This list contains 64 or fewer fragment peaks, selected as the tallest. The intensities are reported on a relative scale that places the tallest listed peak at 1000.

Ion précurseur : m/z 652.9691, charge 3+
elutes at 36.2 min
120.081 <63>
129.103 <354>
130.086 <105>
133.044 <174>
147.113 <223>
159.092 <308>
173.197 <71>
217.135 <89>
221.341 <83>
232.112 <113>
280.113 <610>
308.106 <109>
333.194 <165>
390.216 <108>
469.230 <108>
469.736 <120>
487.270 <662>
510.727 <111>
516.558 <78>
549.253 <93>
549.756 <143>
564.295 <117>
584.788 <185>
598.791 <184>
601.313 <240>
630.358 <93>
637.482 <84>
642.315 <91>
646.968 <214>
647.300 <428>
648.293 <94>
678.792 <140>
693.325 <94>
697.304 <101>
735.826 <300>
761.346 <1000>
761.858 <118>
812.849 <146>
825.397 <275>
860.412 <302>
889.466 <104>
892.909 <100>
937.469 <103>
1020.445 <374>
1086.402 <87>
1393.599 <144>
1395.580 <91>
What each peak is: 147.11 is y1 +K, 333.19 is y2 +W, 390.22 is y3 +G, 487.27 is y4 +P, 601.31 is y5 +N, 761.35 is y6 +C(+57.02), 860.41 is y7 +V, 1020.45 is y8 +C(+57.02), 510.73 is y8²⁺, 1393.60 is y11 +PFE, 697.30 is y11²⁺, 825.40 is y13²⁺ +KK, 308.11 is b2 +C(+57.02)F, 564.30 is b4 +KK, 937.47 is b7 +PFE, 469.23 is b7²⁺, 549.25 is b8²⁺ +C(+57.02), 598.79 is b9²⁺ +V, 678.79 is b10²⁺ +C(+57.02), 735.83 is b11²⁺ +N, 812.85 is b13²⁺ +PG, 129.10 is y1-H2O, 130.09 is y1-NH3, 133.04 is a1, 280.11 is a2, 646.97 is prec-H2O³⁺, 647.30 is prec-NH3³⁺, 120.08 is immonium F, 159.09 is immonium W
Potential peptides:
1) C(+57.02)FKKPFEC(+57.02)VC(+57.02)NPGWK - very strong
Modifications: carbamidomethylation on C1, carbamidomethylation on C8 and carbamidomethylation on C10
Elemental formula: C88H129N23O22S3
Theoretical neutral mass: 1955.8845 Da
Bonds covered: 10 of 14
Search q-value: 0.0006
Measured neutral mass: 1955.885 Da

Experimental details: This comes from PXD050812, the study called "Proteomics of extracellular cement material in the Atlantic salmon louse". Species of origin: Lepeophtheirus salmonis. The study characterises major vault protein paralogues in the salmon louse and their expression across tissues. A single gel band at about 100 kDa from cement of adult female lice was analysed by proteomics to identify the protein. Sample conditions: material: cement (egg string material); time: adult female; extract: SDS-PAGE gel band at 100 kDa. The digesting enzyme was trypsin. The measurements used Orbitrap Eclipse as the mass spectrometer and HCD for fragmentation.